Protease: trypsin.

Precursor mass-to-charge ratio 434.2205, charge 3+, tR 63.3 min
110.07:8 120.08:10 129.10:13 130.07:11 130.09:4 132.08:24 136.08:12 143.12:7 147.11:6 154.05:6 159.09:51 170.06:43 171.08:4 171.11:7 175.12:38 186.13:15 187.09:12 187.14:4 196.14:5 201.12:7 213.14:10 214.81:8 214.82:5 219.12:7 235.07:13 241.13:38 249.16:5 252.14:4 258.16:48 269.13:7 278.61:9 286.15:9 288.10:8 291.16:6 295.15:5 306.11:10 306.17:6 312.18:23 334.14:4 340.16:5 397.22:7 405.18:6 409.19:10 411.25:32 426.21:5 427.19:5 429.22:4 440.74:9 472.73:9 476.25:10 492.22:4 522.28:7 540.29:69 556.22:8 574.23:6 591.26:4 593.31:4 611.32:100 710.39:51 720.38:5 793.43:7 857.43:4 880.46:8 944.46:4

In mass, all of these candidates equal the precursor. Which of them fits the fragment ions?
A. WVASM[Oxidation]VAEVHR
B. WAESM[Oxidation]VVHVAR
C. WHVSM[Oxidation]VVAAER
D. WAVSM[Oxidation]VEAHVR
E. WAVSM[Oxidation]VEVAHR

Answer: A

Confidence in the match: very high, 99%
Fragment ions: 611.32 [y5], 540.29 [y4], 710.39 [y6], 159.09 [W immonium], 258.16 [a2], 175.12 [y1], 411.25 [y3], 312.18 [y2], 235.07 [int(SM[Oxidation])], 306.11 [int(ASM[Oxidation])], 440.74 [y8-64^2+], 472.73 [y8^2+], 286.15 [b2], 110.07 [H immonium], 880.46 [y8-64], 288.10 [int(ASM[Oxidation]-18)], 397.22 [y7-64^2+], 171.11 [int(VA)], 143.12 [int(VA-28)], 522.28 [y4-18], 793.43 [y7-64], 405.18 [int(VASM[Oxidation])], 306.17 [y5^2+], 426.21 [b4-18], 295.15 [y2-17], 593.31 [y5-18], 591.26 [b5], 334.14 [int(SM[Oxidation]V)], 857.43 [y7], 944.46 [y8], 429.22 [y7^2+]